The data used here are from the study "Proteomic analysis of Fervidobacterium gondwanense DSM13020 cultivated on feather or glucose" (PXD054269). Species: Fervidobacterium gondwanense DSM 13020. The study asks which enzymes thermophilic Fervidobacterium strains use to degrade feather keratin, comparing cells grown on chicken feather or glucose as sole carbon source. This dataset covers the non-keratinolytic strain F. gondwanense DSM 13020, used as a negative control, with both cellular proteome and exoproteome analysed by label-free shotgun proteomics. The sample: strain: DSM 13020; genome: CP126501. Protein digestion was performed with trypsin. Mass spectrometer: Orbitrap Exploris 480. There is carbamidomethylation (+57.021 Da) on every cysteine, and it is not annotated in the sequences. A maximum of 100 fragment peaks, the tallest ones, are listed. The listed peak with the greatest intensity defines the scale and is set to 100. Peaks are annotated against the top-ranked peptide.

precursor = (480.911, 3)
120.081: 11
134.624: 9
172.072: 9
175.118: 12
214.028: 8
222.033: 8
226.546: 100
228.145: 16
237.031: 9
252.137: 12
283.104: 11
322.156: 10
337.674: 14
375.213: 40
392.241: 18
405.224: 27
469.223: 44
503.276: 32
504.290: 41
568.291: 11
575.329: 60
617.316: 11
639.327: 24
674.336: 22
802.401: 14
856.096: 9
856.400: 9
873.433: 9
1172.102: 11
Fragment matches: 175.118 = y1, 322.156 = y2, 469.223 = y3, 568.291 = y4, 639.327 = y5, 228.145 = b2, 375.213 = b3, 503.276 = b4, 252.137 = b4++, 617.316 = b5, 674.336 = b6, 337.674 = b6++, 802.401 = b7, 873.433 = b8, 405.224 = y3-CH4SO, 504.290 = y4-CH4SO, 575.329 = y5-CH4SO, 856.400 = b8-NH3, 172.072 = NG internal, 120.081 = imm. F
Proposed peptide: RAFQNGQAVFM[Oxidation]R [confident]
Modifications: oxidation on M11; Elemental formula: C62H97N21O17S; Monoisotopic mass: 1439.7092 Da; Share of listed intensity explained: 70%; Bond coverage: 10 of 11; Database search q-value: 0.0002; Species: Fervidobacterium gondwanense; Measured neutral mass: 1439.711 Da; Order not fixed by the main ion series: R1-A2